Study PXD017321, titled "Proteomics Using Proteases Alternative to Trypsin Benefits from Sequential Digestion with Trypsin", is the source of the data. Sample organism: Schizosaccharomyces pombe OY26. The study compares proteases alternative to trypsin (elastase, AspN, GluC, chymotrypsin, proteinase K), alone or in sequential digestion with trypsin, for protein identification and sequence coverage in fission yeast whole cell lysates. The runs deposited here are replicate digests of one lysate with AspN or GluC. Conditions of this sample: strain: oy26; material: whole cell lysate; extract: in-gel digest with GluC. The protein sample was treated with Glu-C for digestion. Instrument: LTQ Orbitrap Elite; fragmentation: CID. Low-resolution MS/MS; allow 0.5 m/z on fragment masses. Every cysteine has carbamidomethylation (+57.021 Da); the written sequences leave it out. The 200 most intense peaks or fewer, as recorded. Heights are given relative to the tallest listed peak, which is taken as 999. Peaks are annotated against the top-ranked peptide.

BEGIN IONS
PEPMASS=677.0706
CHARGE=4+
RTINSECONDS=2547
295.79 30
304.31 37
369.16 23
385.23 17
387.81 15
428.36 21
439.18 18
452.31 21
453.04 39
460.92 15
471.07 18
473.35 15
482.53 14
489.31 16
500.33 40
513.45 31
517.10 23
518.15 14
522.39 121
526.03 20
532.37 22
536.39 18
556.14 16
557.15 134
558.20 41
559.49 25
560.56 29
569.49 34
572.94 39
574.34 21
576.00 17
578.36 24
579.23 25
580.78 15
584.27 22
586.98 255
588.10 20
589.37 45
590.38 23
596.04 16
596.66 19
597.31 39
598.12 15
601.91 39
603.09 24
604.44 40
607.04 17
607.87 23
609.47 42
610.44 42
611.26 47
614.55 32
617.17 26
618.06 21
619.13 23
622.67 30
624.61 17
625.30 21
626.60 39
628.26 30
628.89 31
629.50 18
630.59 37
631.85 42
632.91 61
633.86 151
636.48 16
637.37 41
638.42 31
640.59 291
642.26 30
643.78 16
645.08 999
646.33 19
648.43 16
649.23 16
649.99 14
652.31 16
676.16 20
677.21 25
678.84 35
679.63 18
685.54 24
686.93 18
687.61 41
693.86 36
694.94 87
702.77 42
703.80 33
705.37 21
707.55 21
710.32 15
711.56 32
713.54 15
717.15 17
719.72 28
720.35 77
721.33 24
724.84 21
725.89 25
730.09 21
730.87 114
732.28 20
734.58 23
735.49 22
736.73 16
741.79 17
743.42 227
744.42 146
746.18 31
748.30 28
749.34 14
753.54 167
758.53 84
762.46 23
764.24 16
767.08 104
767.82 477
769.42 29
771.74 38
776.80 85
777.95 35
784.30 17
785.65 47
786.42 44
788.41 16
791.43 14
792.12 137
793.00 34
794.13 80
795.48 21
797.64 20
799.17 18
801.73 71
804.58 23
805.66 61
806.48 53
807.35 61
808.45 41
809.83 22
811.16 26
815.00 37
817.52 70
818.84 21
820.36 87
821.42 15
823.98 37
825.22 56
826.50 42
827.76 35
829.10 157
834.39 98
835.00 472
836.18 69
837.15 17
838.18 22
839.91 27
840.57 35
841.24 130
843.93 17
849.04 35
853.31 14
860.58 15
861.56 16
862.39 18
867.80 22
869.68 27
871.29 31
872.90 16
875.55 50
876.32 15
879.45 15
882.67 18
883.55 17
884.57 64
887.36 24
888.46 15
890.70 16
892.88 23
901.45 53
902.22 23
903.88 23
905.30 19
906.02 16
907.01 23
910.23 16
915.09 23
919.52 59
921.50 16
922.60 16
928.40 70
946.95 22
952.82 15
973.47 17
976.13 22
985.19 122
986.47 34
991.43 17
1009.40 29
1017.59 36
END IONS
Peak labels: 586.98 [y10 2+] | 694.94 [y12 2+] | 743.42 [y13 2+] | 794.13 [y14 2+] | 767.82 [b15 2+] | 841.24 [b16 2+] | 985.19 [b19 2+] | 758.53 [b15-H2O 2+] | 557.15 [b6-NH3 or y5-NH3]
Suggested sequence: SVSSRGSSRSQTPSEFSSNYGGRRE (almost certain)
Molecular formula: C108H173N39O43 | Error: -0.6 ppm | Cleavages seen: 6 of 24 | Protein's organism: Schizosaccharomyces pombe | Measured neutral mass: 2704.253 Da | Order taken from the database: S1-Q11, S14-E15, S17-N19, Y20-E25